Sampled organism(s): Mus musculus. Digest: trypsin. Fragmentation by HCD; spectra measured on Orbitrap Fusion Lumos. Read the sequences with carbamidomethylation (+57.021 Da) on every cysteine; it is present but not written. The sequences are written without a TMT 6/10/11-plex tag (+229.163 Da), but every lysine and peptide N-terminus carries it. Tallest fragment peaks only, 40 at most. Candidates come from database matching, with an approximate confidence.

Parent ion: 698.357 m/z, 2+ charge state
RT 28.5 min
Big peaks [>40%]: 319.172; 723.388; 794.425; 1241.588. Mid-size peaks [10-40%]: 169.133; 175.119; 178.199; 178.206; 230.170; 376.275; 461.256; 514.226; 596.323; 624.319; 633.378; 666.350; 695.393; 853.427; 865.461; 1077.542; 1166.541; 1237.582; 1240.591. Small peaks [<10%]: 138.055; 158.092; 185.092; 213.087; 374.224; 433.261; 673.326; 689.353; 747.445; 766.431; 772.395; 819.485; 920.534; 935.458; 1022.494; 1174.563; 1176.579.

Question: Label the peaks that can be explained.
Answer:
ion	m/z
y3	319.172
b6	794.425
b5	723.388
b7	865.461
b4	624.319
y1	175.119
intact tag	230.170
b9	1077.542
a5	695.393
y5-NH3	514.226
b3	461.256
a4	596.323
precursor-H2O 2+	689.353
y9	935.458
y7	673.326
a6	766.431
y8	772.395
b2	374.224
a3	433.261
internal-PD	213.087
internal-PD-CO	185.092
y1-NH3	158.092
y10	1022.494

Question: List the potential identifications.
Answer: GSSYVAAPDGSR
Certainty: 0.99
Next best: nothing close